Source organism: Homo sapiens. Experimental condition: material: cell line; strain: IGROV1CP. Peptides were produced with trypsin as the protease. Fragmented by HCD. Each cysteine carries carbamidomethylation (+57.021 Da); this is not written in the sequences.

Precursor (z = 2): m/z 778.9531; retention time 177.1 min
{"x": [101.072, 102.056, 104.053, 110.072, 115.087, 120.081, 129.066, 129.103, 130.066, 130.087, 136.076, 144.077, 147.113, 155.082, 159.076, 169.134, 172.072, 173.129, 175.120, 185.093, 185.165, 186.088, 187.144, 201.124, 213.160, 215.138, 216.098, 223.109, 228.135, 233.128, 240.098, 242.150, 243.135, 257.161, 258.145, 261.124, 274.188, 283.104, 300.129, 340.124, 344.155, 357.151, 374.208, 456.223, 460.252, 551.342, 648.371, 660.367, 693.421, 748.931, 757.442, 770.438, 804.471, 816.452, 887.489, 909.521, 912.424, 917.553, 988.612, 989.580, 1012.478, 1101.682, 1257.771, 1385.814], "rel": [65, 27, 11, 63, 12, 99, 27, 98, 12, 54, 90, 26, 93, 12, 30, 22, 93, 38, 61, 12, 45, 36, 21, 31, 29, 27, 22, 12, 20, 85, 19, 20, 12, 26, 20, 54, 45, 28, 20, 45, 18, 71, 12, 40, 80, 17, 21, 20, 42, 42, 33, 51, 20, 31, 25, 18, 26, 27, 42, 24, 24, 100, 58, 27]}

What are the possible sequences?
[Carbamyl]-QQGVLALRPYLQK
How sure: high, 99%

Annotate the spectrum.
m/z 147.11: y1
m/z 648.37: y5
m/z 804.47: y6
m/z 917.55: y7
m/z 988.61: y8
m/z 1101.68: y9
m/z 551.34: y9^2
m/z 1257.77: y11
m/z 1385.81: y12
m/z 693.42: y12^2
m/z 172.07: b1
m/z 300.13: b2
m/z 357.15: b3
m/z 456.22: b4
m/z 909.52: b8
m/z 129.10: y1-H2O
m/z 130.09: y1-NH3
m/z 257.16: y2-H2O
m/z 258.15: y2-NH3
m/z 283.10: b2-NH3
m/z 340.12: b3-NH3
m/z 144.08: a1
m/z 770.44: prec-NH3^2
m/z 185.17: VL-CO internal
m/z 186.09: QG internal
m/z 213.16: VL internal
m/z 233.13: PY-CO internal
m/z 242.15: LQ internal
m/z 261.12: PY internal
m/z 374.21: PYL internal
m/z 101.07: Imm-Q
m/z 136.08: Imm-Y

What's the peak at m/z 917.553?
The ion y7 gives the peak at m/z 917.553; it corresponds to the last 7 residues (LRPYLQK), charge 1+.

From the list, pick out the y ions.
y1, y5, y6, y7, y8, y9, y11 and y12.